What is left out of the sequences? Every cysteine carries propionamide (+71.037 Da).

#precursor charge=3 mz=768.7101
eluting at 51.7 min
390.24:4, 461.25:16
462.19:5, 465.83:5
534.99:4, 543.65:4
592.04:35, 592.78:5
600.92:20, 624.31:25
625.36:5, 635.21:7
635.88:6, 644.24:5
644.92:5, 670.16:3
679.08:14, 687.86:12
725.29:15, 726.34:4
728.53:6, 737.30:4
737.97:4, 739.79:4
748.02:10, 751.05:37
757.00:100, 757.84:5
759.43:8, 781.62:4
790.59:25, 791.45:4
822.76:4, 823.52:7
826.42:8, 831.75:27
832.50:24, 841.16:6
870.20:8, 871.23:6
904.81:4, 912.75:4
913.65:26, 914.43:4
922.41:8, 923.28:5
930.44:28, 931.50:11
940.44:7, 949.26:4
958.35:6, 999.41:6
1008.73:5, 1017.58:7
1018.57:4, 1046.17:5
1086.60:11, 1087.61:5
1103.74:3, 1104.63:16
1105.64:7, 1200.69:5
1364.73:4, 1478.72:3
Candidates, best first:
1. YPLSQELVSSPYNTTYATNR, very strong
Mods: none; Chemical formula: C102H154N26O35; Calculated monoisotopic mass: 2303.1070 Da; Precursor mass error: +0.6 ppm; Intensity explained: 47%; Bonds covered: 9 of 19; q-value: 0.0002; Precursor neutral mass: 2303.108 Da; Order not fixed by the main ion series: Y1-L7, P11-Y12, Y16-A17, T18-R20
Marked peaks:
390.24:4 <y3>, 461.25:16 <y4 or b4>
462.19:5 <?>, 465.83:5 <?>
534.99:4 <?>, 543.65:4 <?>
592.04:35 <y10-H2O++ or b11-H2O++>, 592.78:5 <?>
600.92:20 <y10++>, 624.31:25 <y5>
625.36:5 <y5 isotope>, 635.21:7 <?>
635.88:6 <?>, 644.24:5 <y11++>
644.92:5 <?>, 670.16:3 <?>
679.08:14 <y12-H2O++>, 687.86:12 <y12++>
725.29:15 <y6>, 726.34:4 <y6 isotope>
728.53:6 <?>, 737.30:4 <y13++>
737.97:4 <?>, 739.79:4 <?>
748.02:10 <?>, 751.05:37 <?>
757.00:100 <?>, 757.84:5 <?>
759.43:8 <?>, 781.62:4 <?>
790.59:25 <b14++>, 791.45:4 <?>
822.76:4 <?>, 823.52:7 <?>
826.42:8 <y7>, 831.75:27 <?>
832.50:24 <?>, 841.16:6 <?>
870.20:8 <?>, 871.23:6 <?>
904.81:4 <?>, 912.75:4 <?>
913.65:26 <b16-H2O++ or y16-H2O++>, 914.43:4 <?>
922.41:8 <?>, 923.28:5 <?>
930.44:28 <b8>, 931.50:11 <b8 isotope>
940.44:7 <y8>, 949.26:4 <?>
958.35:6 <?>, 999.41:6 <?>
1008.73:5 <?>, 1017.58:7 <b9>
1018.57:4 <b9 isotope>, 1046.17:5 <?>
1086.60:11 <b10-H2O>, 1087.61:5 <b10-H2O isotope>
1103.74:3 <?>, 1104.63:16 <b10>
1105.64:7 <b10 isotope>, 1200.69:5 <y10>
1364.73:4 <b12>, 1478.72:3 <b13>

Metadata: Sample conditions: run type: fraction series; organism: Methanosaeta and Candidatus Velamenicoccus archaeovorus (enrichment culture); material: cells; medium: methanogenic medium with limonene as carbon source; extract: 10 000 S pellet (10kS cells); fraction: gel slice 02. Proteolysis was carried out with trypsin. Instrument: LTQ Orbitrap Velos; fragmentation: CID. Expect fragment mass errors of up to 0.5 m/z.